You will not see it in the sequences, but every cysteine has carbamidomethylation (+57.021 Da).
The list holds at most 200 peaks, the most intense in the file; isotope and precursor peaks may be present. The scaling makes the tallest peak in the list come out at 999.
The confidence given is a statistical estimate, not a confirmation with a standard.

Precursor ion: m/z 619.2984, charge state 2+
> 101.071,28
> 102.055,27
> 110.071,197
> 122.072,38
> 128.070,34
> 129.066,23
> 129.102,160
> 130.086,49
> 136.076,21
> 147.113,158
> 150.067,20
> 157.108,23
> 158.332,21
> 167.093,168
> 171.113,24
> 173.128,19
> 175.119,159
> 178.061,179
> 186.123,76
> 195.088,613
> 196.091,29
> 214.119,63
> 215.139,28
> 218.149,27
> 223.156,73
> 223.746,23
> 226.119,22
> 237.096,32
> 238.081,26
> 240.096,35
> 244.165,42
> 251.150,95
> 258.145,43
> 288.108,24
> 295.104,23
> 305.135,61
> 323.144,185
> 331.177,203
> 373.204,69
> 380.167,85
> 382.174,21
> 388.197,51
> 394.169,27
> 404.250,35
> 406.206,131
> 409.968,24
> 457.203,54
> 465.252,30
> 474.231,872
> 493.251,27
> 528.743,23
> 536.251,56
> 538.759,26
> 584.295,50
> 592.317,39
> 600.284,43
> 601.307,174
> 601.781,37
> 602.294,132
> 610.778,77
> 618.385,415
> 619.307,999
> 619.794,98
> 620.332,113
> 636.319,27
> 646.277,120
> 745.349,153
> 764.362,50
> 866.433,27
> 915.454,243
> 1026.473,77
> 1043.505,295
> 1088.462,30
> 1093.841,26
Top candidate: GHQGIVGDP[Oxidation]GER
Match confidence: fair, 70%
Could also be: none
Precursor neutral mass: 1236.582 Da
Ions assigned:
101.071: imm(Q)
102.055: imm(E)
110.071: imm(H)
157.108: y(1)-H2O
167.093: a(2)
171.113: int(GI)
175.119: y(1)
195.088: b(2)
196.091: b(2)+i
305.135: b(3)-H2O
323.144: b(3)
380.167: b(4)
457.203: y(4)-NH3
474.231: y(4)
493.251: b(5)
592.317: b(6)
610.778: parent-NH3^2
646.277: y(6)
745.349: y(7)
764.362: b(8)
915.454: y(9)
1026.473: y(10)-NH3
1043.505: y(10)

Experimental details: Organism(s): Danio rerio. The sample: material: larval heads. Enzyme: trypsin. Instrument: Q Exactive. These are deconvoluted peaks, so an ion of higher charge, the precursor included, can appear at its 1+ m/z.